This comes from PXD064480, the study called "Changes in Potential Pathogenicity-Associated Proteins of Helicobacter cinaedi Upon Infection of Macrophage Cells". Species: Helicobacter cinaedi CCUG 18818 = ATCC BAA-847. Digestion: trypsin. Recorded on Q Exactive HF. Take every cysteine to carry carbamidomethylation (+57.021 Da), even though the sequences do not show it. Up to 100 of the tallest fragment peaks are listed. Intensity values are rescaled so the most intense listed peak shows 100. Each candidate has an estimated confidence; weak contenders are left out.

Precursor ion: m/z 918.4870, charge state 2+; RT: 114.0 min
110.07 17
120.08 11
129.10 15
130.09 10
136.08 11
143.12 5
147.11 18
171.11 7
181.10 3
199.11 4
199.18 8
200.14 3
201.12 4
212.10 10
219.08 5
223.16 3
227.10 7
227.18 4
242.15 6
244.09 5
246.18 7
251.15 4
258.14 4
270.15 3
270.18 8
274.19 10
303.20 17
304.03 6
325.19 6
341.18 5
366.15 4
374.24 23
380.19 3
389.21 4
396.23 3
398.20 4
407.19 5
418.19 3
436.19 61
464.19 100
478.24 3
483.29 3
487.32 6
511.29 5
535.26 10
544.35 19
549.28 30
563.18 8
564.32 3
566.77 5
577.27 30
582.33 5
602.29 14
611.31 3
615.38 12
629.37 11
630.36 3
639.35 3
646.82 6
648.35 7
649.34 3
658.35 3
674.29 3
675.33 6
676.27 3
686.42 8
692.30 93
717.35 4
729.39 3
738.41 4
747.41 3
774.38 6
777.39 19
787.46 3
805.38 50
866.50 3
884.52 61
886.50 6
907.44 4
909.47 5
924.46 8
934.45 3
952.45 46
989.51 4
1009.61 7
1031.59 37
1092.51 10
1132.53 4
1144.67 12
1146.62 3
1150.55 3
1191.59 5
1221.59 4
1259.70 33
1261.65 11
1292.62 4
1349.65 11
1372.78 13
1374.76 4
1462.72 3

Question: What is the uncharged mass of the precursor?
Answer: 1834.959 Da, from (m/z − 1.00728) × 2.

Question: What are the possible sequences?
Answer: [Gln->pyro-Glu]-QTGGHIDIFPTAAGLAGVK
Reliability: 0.99

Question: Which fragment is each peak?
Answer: 464.19 b5, 692.30 b7, 884.52 y10, 436.19 a5, 805.38 b8, 952.45 b9, 1031.59 y11, 1259.70 y13, 549.28 a6, 577.27 b6, 374.24 y4, 544.35 y6, 777.39 a8, 147.11 y1, 110.07 immonium H, 303.20 y3, 129.10 y1-H2O, 602.29 b12-H2O^2, 1372.78 y14, 615.38 y7, 1144.67 y12, 1349.65 b14, 120.08 immonium F, 130.09 y1-NH3, 686.42 y8, 924.46 a9, 171.11 int GL, 246.18 y2, 487.32 y5, 242.15 int AGL, 675.33 b14^2, 646.82 b13^2, 143.12 int GL-CO, 341.18 int PTAA, 566.77 b11-H2O^2, 1221.59 b12, 1292.62 b13, 199.11 int PT, 251.15 int HI, 398.20 int PTAAG, 934.45 b9-H2O, 787.46 y9, 270.15 int PTA, 181.10 int PT-H2O, 674.29 b7-H2O, 223.16 int HI-CO, 1150.55 b11, 866.50 y10-H2O

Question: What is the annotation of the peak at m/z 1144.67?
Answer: m/z 1144.67 is y12: the last 12 residues (IFPTAAGLAGVK), charge 1+.

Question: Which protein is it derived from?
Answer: Sulfatase (HCBAA847_0006, A0AAI8MLP6), residues 546 to 564; number of other genes with the same peptide: 1.

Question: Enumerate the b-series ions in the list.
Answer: b5, b6, b7, b8, b9, b11, b12, b13 and b14.

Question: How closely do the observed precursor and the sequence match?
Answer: Computed m/z 918.4862, giving +0.9 ppm error.